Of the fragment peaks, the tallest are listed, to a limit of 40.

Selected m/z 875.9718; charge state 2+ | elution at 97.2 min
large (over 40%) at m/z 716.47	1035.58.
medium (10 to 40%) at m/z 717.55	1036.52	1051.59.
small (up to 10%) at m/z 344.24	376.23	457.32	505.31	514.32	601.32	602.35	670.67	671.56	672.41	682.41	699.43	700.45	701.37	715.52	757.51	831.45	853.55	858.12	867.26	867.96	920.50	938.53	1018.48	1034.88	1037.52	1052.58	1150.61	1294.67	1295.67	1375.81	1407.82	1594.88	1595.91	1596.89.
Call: (tmt)-NLGSVGYDPNEK(tmt)
ID confidence: 0.99
Modifications: a TMT 6/10/11-plex tag on the N-terminus and a TMT 6/10/11-plex tag on K12
Calculated monoisotopic mass: 1749.9303 Da
Mass error: -0.7 ppm
Intensity explained: 89%
Cleavages seen: 10 of 11
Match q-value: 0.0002
Protein: Propionyl-CoA carboxylase alpha chain, mitochondrial (PCCA, P05165)
Species: Homo sapiens
Measured neutral mass: 1749.929 Da
Residues whose order the peaks leave open: P9-N10
Identified fragments: 344.24: b_1 | 376.23: y_1 | 457.32: b_2 | 505.31: y_2 | 514.32: b_3 | 672.41: a_5 | 682.41: b_5-H2O | 699.43: y_4-NH3 | 700.45: b_5 | 701.37: b_5 iso1 | 716.47: y_4 | 717.55: y_4 iso1 | 757.51: b_6 | 831.45: y_5 | 867.26: p-H2O²⁺ | 920.50: b_7 | 1018.48: b_8-NH3 | 1035.58: b_8 | 1036.52: b_8 iso1 | 1051.59: y_7 | 1052.58: y_7 iso1 | 1150.61: y_8 | 1294.67: y_10 | 1295.67: y_10 iso1 | 1375.81: b_11 | 1407.82: y_11

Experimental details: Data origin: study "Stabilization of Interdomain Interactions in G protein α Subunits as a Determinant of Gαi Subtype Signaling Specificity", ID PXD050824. organism=Homo sapiens. The sample was digested using trypsin. Spectra were acquired by CID fragmentation; the instrument was Orbitrap Fusion. Fragment masses are of low resolution, good to about 0.5 m/z.